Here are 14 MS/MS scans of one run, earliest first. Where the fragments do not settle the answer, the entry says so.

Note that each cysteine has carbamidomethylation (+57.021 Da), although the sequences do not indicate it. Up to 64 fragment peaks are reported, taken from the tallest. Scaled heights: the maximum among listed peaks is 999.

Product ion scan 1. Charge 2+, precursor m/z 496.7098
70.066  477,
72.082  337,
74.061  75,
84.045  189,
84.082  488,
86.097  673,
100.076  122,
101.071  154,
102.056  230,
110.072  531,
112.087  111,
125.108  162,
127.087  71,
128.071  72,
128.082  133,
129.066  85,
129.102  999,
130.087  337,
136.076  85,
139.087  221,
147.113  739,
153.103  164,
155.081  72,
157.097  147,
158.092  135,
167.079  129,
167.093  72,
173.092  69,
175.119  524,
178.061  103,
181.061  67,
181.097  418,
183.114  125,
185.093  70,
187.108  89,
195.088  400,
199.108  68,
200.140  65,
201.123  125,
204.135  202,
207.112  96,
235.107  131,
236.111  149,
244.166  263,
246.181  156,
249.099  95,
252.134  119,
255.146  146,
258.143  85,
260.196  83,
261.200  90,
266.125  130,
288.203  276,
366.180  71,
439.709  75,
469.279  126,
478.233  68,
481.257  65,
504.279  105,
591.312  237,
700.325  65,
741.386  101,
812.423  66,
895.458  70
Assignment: no confident match

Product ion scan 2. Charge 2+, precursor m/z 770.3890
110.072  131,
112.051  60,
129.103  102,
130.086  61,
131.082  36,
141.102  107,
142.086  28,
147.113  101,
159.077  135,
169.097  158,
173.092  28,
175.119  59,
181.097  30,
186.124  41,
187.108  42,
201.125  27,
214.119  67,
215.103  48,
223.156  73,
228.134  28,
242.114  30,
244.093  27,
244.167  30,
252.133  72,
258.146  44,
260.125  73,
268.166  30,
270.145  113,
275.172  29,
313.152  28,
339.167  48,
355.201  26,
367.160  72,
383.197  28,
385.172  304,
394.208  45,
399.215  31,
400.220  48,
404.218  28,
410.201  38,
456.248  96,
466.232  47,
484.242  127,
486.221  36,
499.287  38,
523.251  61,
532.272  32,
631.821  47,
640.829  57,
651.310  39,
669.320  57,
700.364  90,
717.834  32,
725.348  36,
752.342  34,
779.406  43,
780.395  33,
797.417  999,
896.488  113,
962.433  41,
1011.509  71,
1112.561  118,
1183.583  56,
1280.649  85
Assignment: no reliable match

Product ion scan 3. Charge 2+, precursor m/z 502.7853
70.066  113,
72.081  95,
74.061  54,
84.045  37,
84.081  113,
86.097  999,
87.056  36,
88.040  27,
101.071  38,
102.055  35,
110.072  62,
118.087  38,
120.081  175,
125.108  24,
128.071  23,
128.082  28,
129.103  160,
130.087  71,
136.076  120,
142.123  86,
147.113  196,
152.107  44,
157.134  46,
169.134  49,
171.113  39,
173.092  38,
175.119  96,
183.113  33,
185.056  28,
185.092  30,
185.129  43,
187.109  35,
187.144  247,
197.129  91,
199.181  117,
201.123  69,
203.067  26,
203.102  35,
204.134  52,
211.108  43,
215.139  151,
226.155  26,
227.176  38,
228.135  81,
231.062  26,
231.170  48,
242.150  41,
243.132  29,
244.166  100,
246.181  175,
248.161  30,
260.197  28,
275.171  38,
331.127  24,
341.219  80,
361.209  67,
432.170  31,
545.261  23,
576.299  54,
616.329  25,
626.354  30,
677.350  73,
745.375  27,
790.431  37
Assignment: not identified

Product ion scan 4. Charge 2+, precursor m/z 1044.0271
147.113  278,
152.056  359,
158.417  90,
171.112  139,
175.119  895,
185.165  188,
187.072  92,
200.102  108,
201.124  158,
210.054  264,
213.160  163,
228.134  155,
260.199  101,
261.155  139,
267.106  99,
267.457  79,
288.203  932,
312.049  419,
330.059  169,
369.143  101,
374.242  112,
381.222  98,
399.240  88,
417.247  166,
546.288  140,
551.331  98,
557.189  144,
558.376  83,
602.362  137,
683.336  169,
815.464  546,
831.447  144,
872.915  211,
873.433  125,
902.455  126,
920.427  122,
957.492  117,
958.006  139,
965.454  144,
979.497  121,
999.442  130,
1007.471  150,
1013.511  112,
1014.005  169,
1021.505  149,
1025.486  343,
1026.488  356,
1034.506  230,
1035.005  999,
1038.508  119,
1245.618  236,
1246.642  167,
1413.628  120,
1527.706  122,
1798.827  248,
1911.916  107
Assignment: no reliable match

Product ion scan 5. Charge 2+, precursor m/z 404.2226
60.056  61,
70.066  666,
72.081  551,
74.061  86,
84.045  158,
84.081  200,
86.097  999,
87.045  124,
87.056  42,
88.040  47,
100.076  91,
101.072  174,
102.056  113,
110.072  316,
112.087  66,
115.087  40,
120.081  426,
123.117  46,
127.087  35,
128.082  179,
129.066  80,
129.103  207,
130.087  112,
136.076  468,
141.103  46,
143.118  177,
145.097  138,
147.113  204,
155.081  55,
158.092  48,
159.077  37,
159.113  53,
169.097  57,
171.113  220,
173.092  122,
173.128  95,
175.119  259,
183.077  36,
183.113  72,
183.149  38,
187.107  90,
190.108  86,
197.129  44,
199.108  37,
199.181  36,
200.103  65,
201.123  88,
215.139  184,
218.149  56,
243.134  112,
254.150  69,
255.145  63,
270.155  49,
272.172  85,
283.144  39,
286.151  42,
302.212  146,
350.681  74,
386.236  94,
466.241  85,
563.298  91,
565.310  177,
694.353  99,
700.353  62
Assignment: IEVGSFR, tentative
Marked peaks:
86.097  imm. L/I
72.081  imm. V
120.081  imm. F
175.119  y1
215.139  a2
565.310  y5
84.045  imm. E-H2O
102.056  imm. E
243.134  b2
694.353  y6
466.241  y4
112.087  imm. R-NH3
158.092  y1-NH3

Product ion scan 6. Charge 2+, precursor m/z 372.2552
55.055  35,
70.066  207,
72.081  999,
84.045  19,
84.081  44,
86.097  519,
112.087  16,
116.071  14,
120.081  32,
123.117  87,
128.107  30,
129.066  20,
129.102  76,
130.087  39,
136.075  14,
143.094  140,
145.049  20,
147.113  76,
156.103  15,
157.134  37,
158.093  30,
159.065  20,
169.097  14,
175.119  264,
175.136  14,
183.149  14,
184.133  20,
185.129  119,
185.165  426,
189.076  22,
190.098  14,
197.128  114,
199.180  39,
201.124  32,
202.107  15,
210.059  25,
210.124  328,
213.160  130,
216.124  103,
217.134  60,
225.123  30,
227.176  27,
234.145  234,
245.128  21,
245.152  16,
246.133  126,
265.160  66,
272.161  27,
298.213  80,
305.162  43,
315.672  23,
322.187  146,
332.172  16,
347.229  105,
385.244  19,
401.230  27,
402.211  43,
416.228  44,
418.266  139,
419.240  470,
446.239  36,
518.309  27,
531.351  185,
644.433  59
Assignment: VLIALSK, good
Share of listed intensity explained: 55%
Marked peaks:
72.081  imm. V
86.097  imm. L/I
185.165  a2
234.145  y2
531.351  y5
418.266  y4
213.160  b2
185.129  IA internal
347.229  y3
298.213  LIA internal
129.102  y1-H2O
147.113  y1
644.433  y6
84.081  imm. K-NH3
199.180  LI-CO internal
130.087  y1-NH3
157.134  IA-CO internal
201.124  y4-NH3(2+)
227.176  LI internal
272.161  ALS internal
385.244  IALS internal

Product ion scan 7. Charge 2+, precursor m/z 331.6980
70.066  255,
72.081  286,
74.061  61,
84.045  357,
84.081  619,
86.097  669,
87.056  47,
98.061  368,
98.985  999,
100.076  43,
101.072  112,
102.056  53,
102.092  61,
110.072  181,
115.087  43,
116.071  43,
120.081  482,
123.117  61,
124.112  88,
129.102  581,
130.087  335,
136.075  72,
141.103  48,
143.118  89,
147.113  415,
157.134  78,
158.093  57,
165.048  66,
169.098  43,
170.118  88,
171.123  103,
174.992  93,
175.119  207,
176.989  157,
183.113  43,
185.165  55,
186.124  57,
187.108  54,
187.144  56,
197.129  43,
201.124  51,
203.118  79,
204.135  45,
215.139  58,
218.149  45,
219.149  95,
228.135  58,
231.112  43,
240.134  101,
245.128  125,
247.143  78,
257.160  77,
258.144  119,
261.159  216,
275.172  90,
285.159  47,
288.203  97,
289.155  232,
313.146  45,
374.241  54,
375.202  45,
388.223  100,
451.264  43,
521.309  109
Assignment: no reliable match

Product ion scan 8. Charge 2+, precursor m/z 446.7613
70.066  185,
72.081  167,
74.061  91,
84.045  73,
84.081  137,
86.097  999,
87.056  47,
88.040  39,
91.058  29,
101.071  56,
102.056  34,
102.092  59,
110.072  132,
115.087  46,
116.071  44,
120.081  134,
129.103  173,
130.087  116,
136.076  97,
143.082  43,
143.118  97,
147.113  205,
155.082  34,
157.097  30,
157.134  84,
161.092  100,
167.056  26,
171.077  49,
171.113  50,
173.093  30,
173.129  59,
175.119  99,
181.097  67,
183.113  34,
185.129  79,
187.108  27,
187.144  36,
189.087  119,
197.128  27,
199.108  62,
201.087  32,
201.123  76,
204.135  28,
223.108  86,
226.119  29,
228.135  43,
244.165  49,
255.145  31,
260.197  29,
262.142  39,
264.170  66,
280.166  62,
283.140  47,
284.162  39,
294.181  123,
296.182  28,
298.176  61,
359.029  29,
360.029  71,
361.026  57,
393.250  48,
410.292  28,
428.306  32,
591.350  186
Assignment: TSIPTVFK, fair
Marked peaks:
86.097  imm. L/I
147.113  y1
591.350  y5
70.066  imm. P
129.103  y1-H2O
72.081  imm. V
84.081  imm. K-NH3
120.081  imm. F
294.181  y2
189.087  b2
130.087  y1-NH3
161.092  a2
74.061  a1
201.123  SI internal
181.097  PT-H2O internal
280.166  SIP-H2O internal
199.108  PT internal
298.176  SIP internal
173.129  SI-CO internal
171.113  PT-CO internal
171.077  b2-H2O
393.250  y3
284.162  b3-H2O
183.113  SI-H2O internal
296.182  y5(2+)

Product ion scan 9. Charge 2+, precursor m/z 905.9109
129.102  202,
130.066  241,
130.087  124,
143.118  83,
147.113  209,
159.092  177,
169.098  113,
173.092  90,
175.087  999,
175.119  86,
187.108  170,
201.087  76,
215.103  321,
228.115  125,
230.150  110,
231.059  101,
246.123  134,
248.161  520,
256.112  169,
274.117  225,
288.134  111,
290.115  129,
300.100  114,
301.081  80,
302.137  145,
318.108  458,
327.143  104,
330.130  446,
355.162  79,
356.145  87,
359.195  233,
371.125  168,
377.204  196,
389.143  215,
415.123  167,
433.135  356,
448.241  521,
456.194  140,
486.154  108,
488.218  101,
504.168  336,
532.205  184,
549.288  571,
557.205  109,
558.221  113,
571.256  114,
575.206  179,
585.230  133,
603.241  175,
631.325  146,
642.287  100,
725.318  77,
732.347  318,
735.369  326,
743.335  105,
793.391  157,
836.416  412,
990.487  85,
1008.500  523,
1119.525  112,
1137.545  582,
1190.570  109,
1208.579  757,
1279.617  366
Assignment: no confident match

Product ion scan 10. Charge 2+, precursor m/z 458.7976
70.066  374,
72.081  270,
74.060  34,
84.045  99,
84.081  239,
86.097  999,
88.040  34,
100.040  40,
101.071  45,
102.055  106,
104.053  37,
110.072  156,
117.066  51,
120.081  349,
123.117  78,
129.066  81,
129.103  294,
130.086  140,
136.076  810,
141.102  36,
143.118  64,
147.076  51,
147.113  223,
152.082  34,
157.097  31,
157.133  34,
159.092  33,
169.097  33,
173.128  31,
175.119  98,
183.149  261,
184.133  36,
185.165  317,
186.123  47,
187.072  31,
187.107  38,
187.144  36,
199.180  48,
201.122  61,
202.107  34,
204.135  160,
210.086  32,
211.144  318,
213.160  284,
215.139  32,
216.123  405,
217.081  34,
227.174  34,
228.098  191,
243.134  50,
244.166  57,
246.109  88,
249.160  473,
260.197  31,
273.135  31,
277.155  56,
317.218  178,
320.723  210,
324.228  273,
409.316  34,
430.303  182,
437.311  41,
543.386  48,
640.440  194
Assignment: LYPIILGK, good
Share of listed intensity explained: 61%
Marked peaks:
86.097  imm. L/I
136.076  imm. Y
249.160  a2
70.066  imm. P
211.144  PI internal
129.103  y1-H2O
324.228  PII internal
183.149  PI-CO internal
84.081  imm. K-NH3
147.113  y1
320.723  y6(2+)
640.440  y6
430.303  y4
317.218  y3
204.135  y2
130.086  y1-NH3
277.155  b2
199.180  II-CO internal
543.386  y5
186.123  y2-H2O
437.311  PIIL internal
187.107  y2-NH3
227.174  II internal

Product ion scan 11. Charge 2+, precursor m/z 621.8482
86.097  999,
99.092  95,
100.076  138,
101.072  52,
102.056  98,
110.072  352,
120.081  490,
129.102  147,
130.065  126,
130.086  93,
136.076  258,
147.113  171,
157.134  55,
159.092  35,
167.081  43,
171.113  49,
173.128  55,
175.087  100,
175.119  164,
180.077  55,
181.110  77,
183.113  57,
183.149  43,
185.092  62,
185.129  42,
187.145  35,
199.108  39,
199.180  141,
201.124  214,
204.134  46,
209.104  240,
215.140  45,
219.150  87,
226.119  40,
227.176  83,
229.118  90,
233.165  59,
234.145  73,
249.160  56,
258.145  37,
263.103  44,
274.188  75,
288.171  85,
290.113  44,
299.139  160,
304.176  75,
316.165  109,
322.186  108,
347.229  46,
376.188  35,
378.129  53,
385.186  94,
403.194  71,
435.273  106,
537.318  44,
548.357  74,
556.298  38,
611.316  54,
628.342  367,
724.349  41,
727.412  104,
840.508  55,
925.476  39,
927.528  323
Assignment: no reliable match

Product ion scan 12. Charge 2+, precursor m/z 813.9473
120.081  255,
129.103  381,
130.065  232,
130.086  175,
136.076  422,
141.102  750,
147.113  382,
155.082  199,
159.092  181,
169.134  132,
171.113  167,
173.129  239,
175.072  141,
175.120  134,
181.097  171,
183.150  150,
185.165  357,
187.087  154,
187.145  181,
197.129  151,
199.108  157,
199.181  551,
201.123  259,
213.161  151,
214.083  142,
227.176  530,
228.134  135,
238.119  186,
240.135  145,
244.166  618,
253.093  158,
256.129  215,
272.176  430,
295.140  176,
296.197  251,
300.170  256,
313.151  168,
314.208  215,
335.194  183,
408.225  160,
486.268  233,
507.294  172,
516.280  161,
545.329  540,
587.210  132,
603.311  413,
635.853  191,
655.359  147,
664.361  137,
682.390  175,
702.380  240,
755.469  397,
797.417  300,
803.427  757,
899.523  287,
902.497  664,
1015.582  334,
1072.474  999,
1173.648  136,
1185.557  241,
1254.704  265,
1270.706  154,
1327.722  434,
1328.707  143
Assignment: no peptide assigned

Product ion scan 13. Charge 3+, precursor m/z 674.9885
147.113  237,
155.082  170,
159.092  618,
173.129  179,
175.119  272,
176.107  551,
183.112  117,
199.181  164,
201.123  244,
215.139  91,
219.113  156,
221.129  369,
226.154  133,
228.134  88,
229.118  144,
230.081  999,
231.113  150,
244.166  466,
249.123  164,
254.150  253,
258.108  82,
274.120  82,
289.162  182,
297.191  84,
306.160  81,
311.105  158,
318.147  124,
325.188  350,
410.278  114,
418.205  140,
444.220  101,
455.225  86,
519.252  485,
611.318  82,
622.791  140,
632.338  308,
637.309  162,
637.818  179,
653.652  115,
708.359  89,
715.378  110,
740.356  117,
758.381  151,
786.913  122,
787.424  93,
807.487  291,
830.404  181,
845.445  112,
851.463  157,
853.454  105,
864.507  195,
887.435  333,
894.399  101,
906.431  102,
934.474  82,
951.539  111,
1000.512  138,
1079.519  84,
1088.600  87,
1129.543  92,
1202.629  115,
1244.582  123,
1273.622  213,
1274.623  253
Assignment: FPERIDELEDM[Oxidation]LTENR, firm
Share of listed intensity explained: 25%
Marked peaks:
519.252  y4
887.435  b7
632.338  y5
175.119  y1
289.162  y2
830.404  y7-CH4SO
758.381  b6
622.791  b10(2+)
418.205  y3
1000.512  b8
1244.582  b10
740.356  PERIDE internal
653.652  prec-CH4SO(3+)
715.378  y6-CH4SO
444.220  b7(2+)
894.399  y7
611.318  PERID internal

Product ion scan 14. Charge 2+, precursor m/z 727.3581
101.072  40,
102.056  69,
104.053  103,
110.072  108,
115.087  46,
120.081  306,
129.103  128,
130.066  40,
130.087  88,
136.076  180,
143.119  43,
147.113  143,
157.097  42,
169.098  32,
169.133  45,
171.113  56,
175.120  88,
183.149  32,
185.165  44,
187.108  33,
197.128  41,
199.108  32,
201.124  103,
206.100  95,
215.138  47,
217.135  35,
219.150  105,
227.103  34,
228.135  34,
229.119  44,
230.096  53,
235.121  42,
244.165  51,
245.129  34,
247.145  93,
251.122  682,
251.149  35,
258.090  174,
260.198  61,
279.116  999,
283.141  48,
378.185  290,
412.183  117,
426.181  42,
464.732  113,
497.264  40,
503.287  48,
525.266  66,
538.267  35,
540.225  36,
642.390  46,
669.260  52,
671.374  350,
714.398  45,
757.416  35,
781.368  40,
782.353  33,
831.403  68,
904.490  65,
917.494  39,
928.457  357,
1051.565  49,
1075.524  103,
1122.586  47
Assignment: MFVFPCPANELK picked at isotope +1, good
Share of listed intensity explained: 72%
Marked peaks:
279.116  b2
251.122  a2
928.457  y8
671.374  y6
120.081  imm. F
378.185  b3
258.090  PC internal
147.113  y1
129.103  y1-H2O
412.183  PANE internal
464.732  y8(2+)
219.150  FV-CO internal
104.053  imm. M
1075.524  y9
247.145  FV internal
130.087  y1-NH3
102.056  imm. E
831.403  y7
525.266  PANEL internal
260.198  y2
230.096  PC-CO internal
283.141  PAN internal
503.287  y4
426.181  PCPA internal
540.225  PCPAN internal
217.135  FP-CO internal
538.267  y9(2+)
245.129  FP internal
169.098  PA internal

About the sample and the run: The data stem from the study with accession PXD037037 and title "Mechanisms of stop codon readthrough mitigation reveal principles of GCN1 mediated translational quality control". Species listed for the study: Caenorhabditis elegans and Homo sapiens. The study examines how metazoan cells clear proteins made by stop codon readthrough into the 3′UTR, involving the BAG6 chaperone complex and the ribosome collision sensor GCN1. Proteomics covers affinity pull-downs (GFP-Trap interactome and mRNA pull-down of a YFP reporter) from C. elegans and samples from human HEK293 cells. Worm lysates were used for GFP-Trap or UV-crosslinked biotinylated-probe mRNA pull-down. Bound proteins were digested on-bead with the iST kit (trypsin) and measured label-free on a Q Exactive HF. The proteins underwent trypsin digestion. Acquisition details: instrument Q Exactive HF, fragmentation HCD.